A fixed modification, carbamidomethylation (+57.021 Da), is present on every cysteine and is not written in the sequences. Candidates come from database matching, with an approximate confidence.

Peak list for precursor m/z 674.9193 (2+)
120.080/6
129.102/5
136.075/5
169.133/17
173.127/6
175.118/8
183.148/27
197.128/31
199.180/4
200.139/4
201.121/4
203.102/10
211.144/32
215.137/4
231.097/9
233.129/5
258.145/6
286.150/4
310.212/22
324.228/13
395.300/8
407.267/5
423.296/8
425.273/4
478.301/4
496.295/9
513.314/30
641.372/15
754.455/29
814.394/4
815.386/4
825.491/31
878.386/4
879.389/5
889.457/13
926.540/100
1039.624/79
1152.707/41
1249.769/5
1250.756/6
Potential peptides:
* VPIITALQPLQR (prob. 0.99)
Formula: C62H109N17O16 | Precursor mass error: +0.2 ppm | Matched intensity: 81% | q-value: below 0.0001 | Source protein: ATP-dependent clpX-like chaperone, mitochondrial (MCX1, P38323) | Observed mass: 1347.824 Da | Order not fixed by the main ion series: P9-Q11
Fragment assignments: 926.540 y8, 1039.624 y9, 1152.707 y10, 211.144 int. PI, 825.491 y7, 197.128 b2, 513.314 y4, 754.455 y6, 183.148 int. PI-CO, 310.212 b3, 169.133 a2, 641.372 y5, 324.228 int. PII, 395.300 a4, 423.296 b4, 175.118 y1, 1249.769 y11, 215.137 int. IT, 286.150 y2-NH3, 425.273 int. PIIT

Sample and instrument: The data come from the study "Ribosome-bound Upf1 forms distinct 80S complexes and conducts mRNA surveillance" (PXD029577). Species: Saccharomyces cerevisiae. RNase I-digested lysates; anti-FLAG immunopurification of ribosomes; sucrose cushion pelleting; short SDS-PAGE, in-gel trypsin digestion; nanoLC C18 reversed-phase, 60 min gradient; data-dependent HCD MS/MS on Orbitrap Fusion Lumos or Q Exactive. The sample: method: Orbitrap Fusion Lumos, C-terminal FLAG tag dataset. The proteins were cleaved with trypsin.